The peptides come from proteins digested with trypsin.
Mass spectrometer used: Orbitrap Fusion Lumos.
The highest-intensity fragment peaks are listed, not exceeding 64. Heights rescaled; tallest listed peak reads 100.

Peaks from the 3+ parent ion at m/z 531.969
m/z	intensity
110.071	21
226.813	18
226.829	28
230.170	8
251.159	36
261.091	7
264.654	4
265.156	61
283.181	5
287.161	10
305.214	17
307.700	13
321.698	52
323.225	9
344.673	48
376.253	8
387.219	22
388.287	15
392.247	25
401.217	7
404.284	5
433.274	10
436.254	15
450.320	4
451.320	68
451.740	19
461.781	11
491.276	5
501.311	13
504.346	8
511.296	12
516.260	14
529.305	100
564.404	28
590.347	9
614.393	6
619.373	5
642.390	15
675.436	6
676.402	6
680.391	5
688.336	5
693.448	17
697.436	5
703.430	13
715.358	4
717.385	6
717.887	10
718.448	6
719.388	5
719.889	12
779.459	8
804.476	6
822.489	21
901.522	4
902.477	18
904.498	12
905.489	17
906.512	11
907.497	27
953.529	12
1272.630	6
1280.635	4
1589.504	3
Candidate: (tmtpro)-MHDLLDNK(tmtpro)
Probability: 99%
Close rivals: none
Mods: a TMTpro tag on the N-terminus and a TMTpro tag on K8; Theoretical neutral mass: 1592.8842 Da; Matched intensity: 21%; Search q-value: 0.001
Ions assigned: y1 +K(tmtpro) 451.320; y2^2 +N 283.181; y3 +D 680.391; y6^2 +DLL 511.296; b1 +(tmtpro)-M 436.254; b2^2 +H 287.161; b3 +D 688.336; b3^2 344.673; b4^2 +L 401.217; immonium H 110.071; whole tag 305.214